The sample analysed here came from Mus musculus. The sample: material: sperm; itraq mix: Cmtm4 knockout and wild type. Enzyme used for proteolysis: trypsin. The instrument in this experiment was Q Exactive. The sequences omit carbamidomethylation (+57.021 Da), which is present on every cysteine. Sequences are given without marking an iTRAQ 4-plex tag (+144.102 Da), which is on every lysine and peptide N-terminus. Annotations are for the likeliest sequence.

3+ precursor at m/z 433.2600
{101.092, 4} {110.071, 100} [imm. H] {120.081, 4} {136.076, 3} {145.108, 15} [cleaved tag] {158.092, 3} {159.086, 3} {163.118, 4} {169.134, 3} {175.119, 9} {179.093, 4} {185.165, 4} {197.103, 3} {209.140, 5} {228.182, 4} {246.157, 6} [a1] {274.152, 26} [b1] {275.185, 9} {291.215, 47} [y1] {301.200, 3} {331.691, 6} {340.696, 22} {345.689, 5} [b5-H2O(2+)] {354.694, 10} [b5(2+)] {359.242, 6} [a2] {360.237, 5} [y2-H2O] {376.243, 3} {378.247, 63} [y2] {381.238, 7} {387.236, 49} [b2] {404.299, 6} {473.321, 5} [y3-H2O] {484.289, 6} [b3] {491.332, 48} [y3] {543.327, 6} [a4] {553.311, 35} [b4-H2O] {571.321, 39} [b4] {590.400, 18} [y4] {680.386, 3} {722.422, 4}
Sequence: EIPSHVLSK
ID confidence: 0.99
Precursor mass error: -4.9 ppm
Share of listed intensity explained: 81%
Protein: Elongin-C (Eloc, P83940)
Taxon: Mus musculus
Precursor neutral mass: 1296.758 Da
Stretches of unproven order: none